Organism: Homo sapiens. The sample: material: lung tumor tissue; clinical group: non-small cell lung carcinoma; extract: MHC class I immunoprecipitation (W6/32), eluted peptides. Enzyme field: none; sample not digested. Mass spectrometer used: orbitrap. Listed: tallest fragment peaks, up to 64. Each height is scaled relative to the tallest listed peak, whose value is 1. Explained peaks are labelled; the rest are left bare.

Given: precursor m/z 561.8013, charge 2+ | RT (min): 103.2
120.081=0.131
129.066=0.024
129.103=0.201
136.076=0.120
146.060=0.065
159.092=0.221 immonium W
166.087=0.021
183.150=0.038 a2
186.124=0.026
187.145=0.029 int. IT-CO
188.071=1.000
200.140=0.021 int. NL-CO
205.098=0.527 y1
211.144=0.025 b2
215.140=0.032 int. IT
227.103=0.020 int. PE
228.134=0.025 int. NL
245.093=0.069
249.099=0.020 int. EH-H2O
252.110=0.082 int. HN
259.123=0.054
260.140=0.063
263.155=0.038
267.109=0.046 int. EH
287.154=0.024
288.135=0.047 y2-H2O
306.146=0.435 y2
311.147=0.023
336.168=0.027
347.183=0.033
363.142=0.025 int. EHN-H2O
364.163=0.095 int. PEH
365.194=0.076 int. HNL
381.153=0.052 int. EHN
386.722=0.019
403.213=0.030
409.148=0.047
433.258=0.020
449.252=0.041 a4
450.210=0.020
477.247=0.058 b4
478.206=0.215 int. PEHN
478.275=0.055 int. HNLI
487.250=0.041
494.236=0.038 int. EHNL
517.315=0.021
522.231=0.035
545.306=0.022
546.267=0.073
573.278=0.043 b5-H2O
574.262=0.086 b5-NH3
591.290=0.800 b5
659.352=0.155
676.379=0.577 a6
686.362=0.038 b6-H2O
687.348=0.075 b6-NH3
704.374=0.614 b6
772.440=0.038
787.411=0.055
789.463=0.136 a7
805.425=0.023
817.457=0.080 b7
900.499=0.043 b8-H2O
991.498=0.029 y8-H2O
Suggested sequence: LPEHNLITW
Probability: 0.99
Cleavages seen: 6 of 8
Observed mass: 1121.588 Da
Stretches of unproven order: L1-P2, E3-H4